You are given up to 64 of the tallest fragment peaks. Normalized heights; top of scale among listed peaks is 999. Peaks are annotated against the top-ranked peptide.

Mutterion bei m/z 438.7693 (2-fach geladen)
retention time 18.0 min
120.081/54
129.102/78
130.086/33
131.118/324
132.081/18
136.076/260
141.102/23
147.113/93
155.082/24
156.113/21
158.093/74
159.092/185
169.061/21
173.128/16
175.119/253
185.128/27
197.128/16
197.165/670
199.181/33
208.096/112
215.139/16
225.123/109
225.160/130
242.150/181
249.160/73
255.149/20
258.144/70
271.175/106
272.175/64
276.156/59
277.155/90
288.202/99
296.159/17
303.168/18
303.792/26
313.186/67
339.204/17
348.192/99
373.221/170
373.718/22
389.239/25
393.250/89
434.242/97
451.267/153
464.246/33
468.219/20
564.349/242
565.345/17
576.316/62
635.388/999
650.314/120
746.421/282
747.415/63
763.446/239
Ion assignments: imm(Y) 136.076, y1-NH3 158.093, y1 175.119, internal AL 185.128, b2-NH3 225.123, b2 242.150, internal LY-CO 249.160, y2-NH3 271.175, internal LY 277.155, y2 288.202, b3-NH3 296.159, b3 313.186, internal ALY 348.192, y3-NH3 434.242, y3 451.267, y4 564.349, y5 635.388, y6-NH3 746.421, y6 763.446
Top hit: LQALYLR
Estimated confidence: 99%
Molecular formula: C41H69N11O10; Calculated monoisotopic mass: 875.5229 Da; Error: +1.3 ppm; Matched intensity: 56%; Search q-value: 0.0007; Residues whose order the peaks leave open: none

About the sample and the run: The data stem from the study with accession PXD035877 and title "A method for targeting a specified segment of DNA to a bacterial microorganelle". Sample organism: Escherichia coli. Experimental condition: strain: JW0336 (Keio collection, lacI deletion); material: affinity-purified Pdu microcompartments; treatment: L-arabinose induction; dose: 0.4% L-arabinose; time: 1 h induction; medium: M9 minimal medium with 0.2% glucose; extract: SDS-PAGE gel band tryptic digest; method: nanoLC C18, solariX XR FT-ICR, HCD MS/MS. The protease here was trypsin. Note that fragmentation was by HCD.